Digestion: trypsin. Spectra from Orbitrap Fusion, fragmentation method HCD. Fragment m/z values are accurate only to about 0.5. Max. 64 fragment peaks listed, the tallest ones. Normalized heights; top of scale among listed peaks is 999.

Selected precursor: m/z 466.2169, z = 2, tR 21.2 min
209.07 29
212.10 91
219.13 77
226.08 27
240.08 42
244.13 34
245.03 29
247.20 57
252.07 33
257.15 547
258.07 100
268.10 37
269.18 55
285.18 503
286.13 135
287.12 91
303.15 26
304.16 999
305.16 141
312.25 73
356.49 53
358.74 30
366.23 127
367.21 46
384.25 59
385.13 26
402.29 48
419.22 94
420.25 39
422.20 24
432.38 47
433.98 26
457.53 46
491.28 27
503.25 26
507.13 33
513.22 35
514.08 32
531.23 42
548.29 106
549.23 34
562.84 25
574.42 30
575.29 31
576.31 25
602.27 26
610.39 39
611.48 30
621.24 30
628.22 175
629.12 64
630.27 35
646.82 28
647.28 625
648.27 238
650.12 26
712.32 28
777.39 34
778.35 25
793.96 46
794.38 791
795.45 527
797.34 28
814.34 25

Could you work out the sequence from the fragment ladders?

Precursor m/z 466.2169 at 2+ works out to 930.419 Da neutral mass.

Start at 19.018 (water plus a proton) and follow the y series from the C-terminus:
y2 304.16: +285.14 = possibly E + R, or V + W
y3 419.22: +115.06 = D
y4 548.29: +129.07 = E
y5 647.28: +98.99 = V
y6 794.38: +147.10 = F
From the last y ion to the intact peptide (MH+): 137.05 = H

Start at 1.007 (a proton) and follow the b series from the N-terminus:
b2 285.18: +284.17 = possibly F + H, or H + M(+15.99), or K/Q + R
b3 384.25: +99.07 = V
b4 513.22: +128.97 = E
b5 628.22: +115.00 = D
How far from the last b ion to MH+ minus water? 285.20 = possibly E + R, or V + W

So far the sequence reads HFVED[gap 285.14], with masses in place of the unread parts.

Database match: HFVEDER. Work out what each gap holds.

285.14: ER, 285.144 by calculation
Whole peptide: calculated 930.420 Da, measured 930.419.

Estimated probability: 99%
Annotated peaks: 304.16 y2; 794.38 y6; 647.28 y5; 257.15 a2; 795.45 y6 13C; 285.18 b2; 648.27 y5 13C; 628.22 b5; 366.23 b3-H2O; 548.29 y4; 419.22 y3; 629.12 b5 13C; 384.25 b3; 531.23 y4-NH3; 513.22 b4; 549.23 y4 13C; 777.39 y6-NH3